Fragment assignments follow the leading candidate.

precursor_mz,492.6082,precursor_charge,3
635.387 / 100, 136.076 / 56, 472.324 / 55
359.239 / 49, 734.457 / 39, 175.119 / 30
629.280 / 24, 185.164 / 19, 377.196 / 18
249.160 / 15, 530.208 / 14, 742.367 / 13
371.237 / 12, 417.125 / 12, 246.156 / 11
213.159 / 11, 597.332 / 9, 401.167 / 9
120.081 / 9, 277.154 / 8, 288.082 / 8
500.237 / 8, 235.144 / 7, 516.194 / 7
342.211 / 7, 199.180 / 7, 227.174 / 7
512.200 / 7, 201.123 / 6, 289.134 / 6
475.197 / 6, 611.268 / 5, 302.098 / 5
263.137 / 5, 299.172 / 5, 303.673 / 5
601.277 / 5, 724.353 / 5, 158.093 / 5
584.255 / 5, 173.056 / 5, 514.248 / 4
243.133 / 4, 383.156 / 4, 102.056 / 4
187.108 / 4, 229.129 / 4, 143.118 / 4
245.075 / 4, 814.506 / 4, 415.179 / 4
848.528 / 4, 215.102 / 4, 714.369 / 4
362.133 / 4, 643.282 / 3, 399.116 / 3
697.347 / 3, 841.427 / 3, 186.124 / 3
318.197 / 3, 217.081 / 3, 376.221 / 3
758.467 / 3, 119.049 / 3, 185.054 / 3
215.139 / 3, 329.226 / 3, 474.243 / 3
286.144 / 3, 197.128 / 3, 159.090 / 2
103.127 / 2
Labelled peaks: y1 175.12, y2 246.16, y3 359.24, y4 472.32, y5 635.39, y5 2+ 318.20, y6 734.46, b2 213.16, b5 500.24, b6 629.28, b7 742.37, b8 841.43, y1-NH3 158.09, y2-NH3 229.13, y3-NH3 342.21, b6-H2O 611.27, b7-H2O 724.35, a2 185.16, a7 714.37, int(DG) 173.06, int(II-CO) 199.18, int(EI-CO) 215.14, int(DE-CO) 217.08, int(II) 227.17, int(VY-CO) 235.14, int(EI) 243.13, int(DE) 245.08, int(YI-CO) 249.16, int(VY) 263.14, int(YI) 277.15, int(DGD) 288.08, int(GDE) 302.10, int(IVY) 376.22, int(LDGD) 401.17, int(GDEI) 415.18, int(DGDE) 417.13, E immonium 102.06, Y immonium 136.08
Top candidate: VLDGDEIVYIIAR
Conf.: 50%
Alternative assignments: VIDGDEIVYIIAR (50%)
I/L variants: identical fragment masses.

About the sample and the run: Sample details: organism: unclassified Chromatiaceae bacterium; strain: isolate SS13; material: cells. Protein cleavage by trypsin. Measurements were performed with Q Exactive HF as the instrument.